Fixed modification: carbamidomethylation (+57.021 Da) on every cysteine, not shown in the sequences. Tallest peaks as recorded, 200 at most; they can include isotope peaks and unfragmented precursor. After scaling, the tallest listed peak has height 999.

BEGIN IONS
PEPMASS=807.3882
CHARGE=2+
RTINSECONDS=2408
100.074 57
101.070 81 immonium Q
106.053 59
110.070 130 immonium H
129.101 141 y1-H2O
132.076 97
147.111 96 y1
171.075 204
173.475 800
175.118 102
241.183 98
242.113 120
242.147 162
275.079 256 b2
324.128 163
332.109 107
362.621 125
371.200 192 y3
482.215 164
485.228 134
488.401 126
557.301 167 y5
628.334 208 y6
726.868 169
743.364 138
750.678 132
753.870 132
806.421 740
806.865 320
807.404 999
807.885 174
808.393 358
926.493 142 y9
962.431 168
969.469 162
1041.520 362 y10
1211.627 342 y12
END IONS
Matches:
* NCQGLDANLASVHSK: 99%
Formula: C65H108N22O24S
Calculated monoisotopic mass: 1612.7628 Da
Intensity explained: 26%
Bond coverage: 8 of 14
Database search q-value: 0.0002

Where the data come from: The sample is from Labeo rohita. Sample conditions: material: intestine tissue; treatment: vehicle (PBS injection); time: 48 hours post infection. Proteins were digested with trypsin. Measured on Orbitrap Fusion (HCD).